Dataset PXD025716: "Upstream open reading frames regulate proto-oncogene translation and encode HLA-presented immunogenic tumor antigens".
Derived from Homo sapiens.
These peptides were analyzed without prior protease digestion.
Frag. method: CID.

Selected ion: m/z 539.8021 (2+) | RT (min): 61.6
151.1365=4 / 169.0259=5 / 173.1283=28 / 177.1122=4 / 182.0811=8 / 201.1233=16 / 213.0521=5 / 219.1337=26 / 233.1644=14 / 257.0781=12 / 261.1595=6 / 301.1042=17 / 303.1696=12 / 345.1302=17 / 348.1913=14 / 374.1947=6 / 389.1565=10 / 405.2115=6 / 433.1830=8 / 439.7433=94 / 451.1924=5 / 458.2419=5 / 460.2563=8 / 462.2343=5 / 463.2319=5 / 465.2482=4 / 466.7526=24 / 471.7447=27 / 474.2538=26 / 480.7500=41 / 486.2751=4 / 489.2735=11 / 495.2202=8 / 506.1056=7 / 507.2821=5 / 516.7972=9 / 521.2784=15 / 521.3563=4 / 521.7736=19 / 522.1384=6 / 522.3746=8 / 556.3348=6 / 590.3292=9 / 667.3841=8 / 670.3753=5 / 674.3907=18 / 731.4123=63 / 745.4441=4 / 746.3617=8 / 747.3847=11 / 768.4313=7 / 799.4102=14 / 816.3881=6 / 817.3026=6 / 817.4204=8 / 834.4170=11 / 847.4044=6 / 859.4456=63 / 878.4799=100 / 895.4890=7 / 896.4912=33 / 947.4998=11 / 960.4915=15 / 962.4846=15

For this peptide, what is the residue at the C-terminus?
L/I (leucine or isoleucine).

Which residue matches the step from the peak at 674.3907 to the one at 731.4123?
Here the gap is 57.0216, a match for glycine (G) with its residue mass of 57.0215.

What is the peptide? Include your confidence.
SLFGGKPM[Oxidation]II
Certainty: very strong, 99%

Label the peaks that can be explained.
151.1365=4 [unassigned] / 169.0259=5 [unassigned] / 173.1283=28 [a2] / 177.1122=4 [unassigned] / 182.0811=8 [unassigned] / 201.1233=16 [b2] / 213.0521=5 [unassigned] / 219.1337=26 [unassigned] / 233.1644=14 [unassigned] / 257.0781=12 [unassigned] / 261.1595=6 [unassigned] / 301.1042=17 [unassigned] / 303.1696=12 [unassigned] / 345.1302=17 [unassigned] / 348.1913=14 [b3] / 374.1947=6 [unassigned] / 389.1565=10 [unassigned] / 405.2115=6 [b4] / 433.1830=8 [unassigned] / 439.7433=94 [y8(2+)] / 451.1924=5 [unassigned] / 458.2419=5 [unassigned] / 460.2563=8 [unassigned] / 462.2343=5 [b5] / 463.2319=5 [unassigned] / 465.2482=4 [b9-18(2+)] / 466.7526=24 [unassigned] / 471.7447=27 [unassigned] / 474.2538=26 [b9(2+)] / 480.7500=41 [unassigned] / 486.2751=4 [KPM[Oxidation]I internal] / 489.2735=11 [y4] / 495.2202=8 [unassigned] / 506.1056=7 [unassigned] / 507.2821=5 [unassigned] / 516.7972=9 [unassigned] / 521.2784=15 [unassigned] / 521.3563=4 [unassigned] / 521.7736=19 [unassigned] / 522.1384=6 [unassigned] / 522.3746=8 [unassigned] / 556.3348=6 [unassigned] / 590.3292=9 [b6] / 667.3841=8 [unassigned] / 670.3753=5 [unassigned] / 674.3907=18 [y6] / 731.4123=63 [y7] / 745.4441=4 [unassigned] / 746.3617=8 [unassigned] / 747.3847=11 [unassigned] / 768.4313=7 [unassigned] / 799.4102=14 [unassigned] / 816.3881=6 [unassigned] / 817.3026=6 [unassigned] / 817.4204=8 [unassigned] / 834.4170=11 [b8] / 847.4044=6 [unassigned] / 859.4456=63 [unassigned] / 878.4799=100 [y8] / 895.4890=7 [unassigned] / 896.4912=33 [unassigned] / 947.4998=11 [b9] / 960.4915=15 [unassigned] / 962.4846=15 [unassigned]
Likely also present: FLSHNFLTV, charge 2, m/z 539.29; its peaks: y2 219.1337, b2 261.1595, b6 746.3617, y7 817.4204, b7 859.4456, b8 960.4915